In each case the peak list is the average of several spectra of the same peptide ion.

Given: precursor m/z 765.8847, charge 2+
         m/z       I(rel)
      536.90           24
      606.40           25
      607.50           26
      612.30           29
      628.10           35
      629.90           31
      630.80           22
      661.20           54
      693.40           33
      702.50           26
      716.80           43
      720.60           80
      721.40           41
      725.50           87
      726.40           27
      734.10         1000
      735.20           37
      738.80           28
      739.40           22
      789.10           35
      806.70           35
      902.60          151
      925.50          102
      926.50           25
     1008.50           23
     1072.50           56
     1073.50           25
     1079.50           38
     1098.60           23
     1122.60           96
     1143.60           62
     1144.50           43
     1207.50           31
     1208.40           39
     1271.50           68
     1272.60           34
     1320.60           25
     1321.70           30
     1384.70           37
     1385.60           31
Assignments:
606.40 → y5
702.50 → y6-NH3
725.50 → b5
726.40 → b5 M+1
806.70 → y7
925.50 → b7
926.50 → b7 M+1
1072.50 → b8
1073.50 → b8 M+1
1098.60 → y9
1143.60 → b9
1144.50 → b9 M+1
1271.50 → b10
1272.60 → b10 M+1
1384.70 → b11
1385.60 → b11 M+1
Putative peptide: M(+15.99)ERYESLFAQLK, probability 99%
Formula: C68H107N17O21S
Theoretical neutral mass: 1529.7548 Da
Explained intensity: 26%
Bonds covered: 7 of 11
Order not shown by the fragments: M1-R3, Y4-E5, S6-L7

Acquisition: The sample was obtained from Escherichia coli. For these spectra the fragmentation method was CID. Low-resolution MS/MS; allow 0.5 m/z on fragment masses.